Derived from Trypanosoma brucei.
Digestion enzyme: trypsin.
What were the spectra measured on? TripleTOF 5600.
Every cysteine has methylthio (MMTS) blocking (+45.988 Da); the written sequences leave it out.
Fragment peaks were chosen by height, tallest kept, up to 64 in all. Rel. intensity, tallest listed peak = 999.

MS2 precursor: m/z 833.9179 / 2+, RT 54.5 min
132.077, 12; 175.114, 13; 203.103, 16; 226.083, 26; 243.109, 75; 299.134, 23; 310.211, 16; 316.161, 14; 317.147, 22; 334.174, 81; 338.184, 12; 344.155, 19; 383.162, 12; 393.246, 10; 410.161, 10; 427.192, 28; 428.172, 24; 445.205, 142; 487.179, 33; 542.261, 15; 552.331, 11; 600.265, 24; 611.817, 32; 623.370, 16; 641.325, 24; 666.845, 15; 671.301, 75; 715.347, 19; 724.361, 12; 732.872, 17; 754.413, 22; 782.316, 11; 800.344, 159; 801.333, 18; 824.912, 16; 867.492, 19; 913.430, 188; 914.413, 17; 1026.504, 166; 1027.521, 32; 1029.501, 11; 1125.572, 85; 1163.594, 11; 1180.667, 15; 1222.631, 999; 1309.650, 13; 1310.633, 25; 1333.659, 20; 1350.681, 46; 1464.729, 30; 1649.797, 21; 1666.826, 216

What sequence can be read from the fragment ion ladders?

The neutral mass calculated from the precursor m/z 833.9179 and charge 2+ is 1665.821 Da.

For the y series, read from the C-terminus and start from water plus a proton (19.018):
y2 338.184: +319.166 = possibly R + Y (order not shown)
y3 487.179: +148.995 = C(+45.99)
y4 600.265: +113.086 = L/I
y5 671.301: +71.036 = A
y6 800.344: +129.043 = E
y7 913.430: +113.086 = L/I
y8 1026.504: +113.074 = L/I
y9 1125.572: +99.068 = V
y10 1222.631: +97.059 = P
y11 1350.681: +128.050 = Q
y12 1464.729: +114.048 = N
Whole peptide (MH+) minus the last y ion: 202.10 = tentatively T + T

b ions read from the N-terminal end; the starting point is a proton (1.007):
b2 203.103: +202.096 = possibly A + M, or T + T (order not shown)
b3 317.147: +114.044 = N
b4 445.205: +128.058 = Q
b5 542.261: +97.056 = P
b6 641.325: +99.064 = V
b7 754.413: +113.088 = L/I
b8 867.492: +113.079 = L/I
b? 1180.667: +313.175 = residues not identified by this step
Subtracting water and the last b ion from MH+: 468.15 = residues not identified by this step

These singly charged ions give only part of the sequence: <202.096>NQPVLLEALC<319.166>. L is written for L/I.

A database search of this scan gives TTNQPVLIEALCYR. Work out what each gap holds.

TT accounts for the 202.096 gap (calc. 202.095).
YR accounts for the 319.166 gap (calc. 319.164).
Calculated mass 1665.822 Da; observed 1665.821 Da.

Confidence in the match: 0.99
Explained peaks:
338.184	y2
487.179	y3
600.265	y4
671.301	y5
800.344	y6
913.430	y7
1026.504	y8
1125.572	y9
1222.631	y10
611.817	y10++
1350.681	y11
1464.729	y12
732.872	y12++
203.103	b2
317.147	b3
445.205	b4
542.261	b5
641.325	b6
754.413	b7
867.492	b8
1180.667	b11
1333.659	y11-NH3
666.845	y11-H2O++
724.361	y12-NH3++
299.134	b3-H2O
427.192	b4-H2O
428.172	b4-NH3
824.912	precursor-H2O++
1666.826	precursor
243.109	int NQ
310.211	int PVL
344.155	int TNQ
552.331	int PVLIE
623.370	int PVLIEA
801.333	y6 13C
1027.521	y8 13C